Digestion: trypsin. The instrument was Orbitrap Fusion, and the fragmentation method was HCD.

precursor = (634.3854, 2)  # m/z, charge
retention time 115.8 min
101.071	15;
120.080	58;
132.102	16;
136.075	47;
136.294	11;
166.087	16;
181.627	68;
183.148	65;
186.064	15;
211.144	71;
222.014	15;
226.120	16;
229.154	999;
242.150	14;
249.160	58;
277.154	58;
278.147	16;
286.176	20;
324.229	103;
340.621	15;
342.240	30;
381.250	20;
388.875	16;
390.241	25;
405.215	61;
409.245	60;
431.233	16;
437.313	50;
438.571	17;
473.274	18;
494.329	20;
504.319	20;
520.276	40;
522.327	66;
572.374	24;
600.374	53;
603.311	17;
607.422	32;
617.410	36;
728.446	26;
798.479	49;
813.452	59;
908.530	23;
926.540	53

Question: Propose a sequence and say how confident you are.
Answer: YIQPTPILLPI
P(correct): 99%

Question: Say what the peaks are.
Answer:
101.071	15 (immonium Q);
120.080	58 (unknown);
132.102	16 (y1);
136.075	47 (immonium Y);
136.294	11 (unknown);
166.087	16 (unknown);
181.627	68 (unknown);
183.148	65 (unknown);
186.064	15 (unknown);
211.144	71 (y2-H2O);
222.014	15 (unknown);
226.120	16 (int QP);
229.154	999 (y2);
242.150	14 (int IQ);
249.160	58 (a2);
277.154	58 (b2);
278.147	16 (unknown);
286.176	20 (unknown);
324.229	103 (y3-H2O);
340.621	15 (unknown);
342.240	30 (y3);
381.250	20 (unknown);
388.875	16 (unknown);
390.241	25 (unknown);
405.215	61 (b3);
409.245	60 (int PTPI);
431.233	16 (unknown);
437.313	50 (y4-H2O);
438.571	17 (unknown);
473.274	18 (unknown);
494.329	20 (unknown);
504.319	20 (unknown);
520.276	40 (unknown);
522.327	66 (int PTPIL);
572.374	24 (unknown);
600.374	53 (unknown);
603.311	17 (b5);
607.422	32 (unknown);
617.410	36 (unknown);
728.446	26 (unknown);
798.479	49 (unknown);
813.452	59 (b7);
908.530	23 (b8-H2O);
926.540	53 (b8)

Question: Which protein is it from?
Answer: ATP synthase subunit a, chloroplastic (atpI, P56758), residues 166 to 176.

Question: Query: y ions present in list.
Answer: y1, y2 and y3.

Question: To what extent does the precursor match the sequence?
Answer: theoretical_mz=634.3867; error=-2.0 ppm.

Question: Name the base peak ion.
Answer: Ion y2 is the peak at m/z 229.154: the last 2 residues (PI), charge 1+.